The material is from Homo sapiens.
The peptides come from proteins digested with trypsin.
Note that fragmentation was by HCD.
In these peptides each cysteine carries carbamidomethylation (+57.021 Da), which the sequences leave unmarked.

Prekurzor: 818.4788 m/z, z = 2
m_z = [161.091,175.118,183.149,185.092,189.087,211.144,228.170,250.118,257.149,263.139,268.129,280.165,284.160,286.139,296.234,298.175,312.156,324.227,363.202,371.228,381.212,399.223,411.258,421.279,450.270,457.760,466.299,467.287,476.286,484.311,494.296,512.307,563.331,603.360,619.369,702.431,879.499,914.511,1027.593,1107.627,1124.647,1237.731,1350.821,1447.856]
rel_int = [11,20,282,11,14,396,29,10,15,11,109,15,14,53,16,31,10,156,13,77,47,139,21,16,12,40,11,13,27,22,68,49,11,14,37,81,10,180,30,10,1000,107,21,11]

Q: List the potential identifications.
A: TSPILPLPDVMLLAR (prob. 0.99)

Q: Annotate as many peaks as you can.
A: 175.118: y1, 603.360: y5, 702.431: y6, 914.511: y8, 457.760: y8++, 1027.593: y9, 1124.647: y10, 1237.731: y11, 619.369: y11++, 1350.821: y12, 1447.856: y13, 189.087: b2, 286.139: b3, 399.223: b4, 512.307: b5, 1107.627: y10-NH3, 268.129: b3-H2O, 381.212: b4-H2O, 494.296: b5-H2O, 161.091: a2, 371.228: a4, 484.311: a5, 183.149: int. PI-CO, 185.092: int. SP, 211.144: int. PI, 280.165: int. SPI-H2O, 298.175: int. SPI, 312.156: int. PDV, 324.227: int. PIL, 411.258: int. SPIL, 421.279: int. PILP

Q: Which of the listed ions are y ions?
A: y1, y5, y6, y8, y9, y10, y11, y12 and y13.

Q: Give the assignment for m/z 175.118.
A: m/z 175.118 is identified as y1, representing the last residue (R), charge 1+.

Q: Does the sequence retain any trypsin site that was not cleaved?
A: None.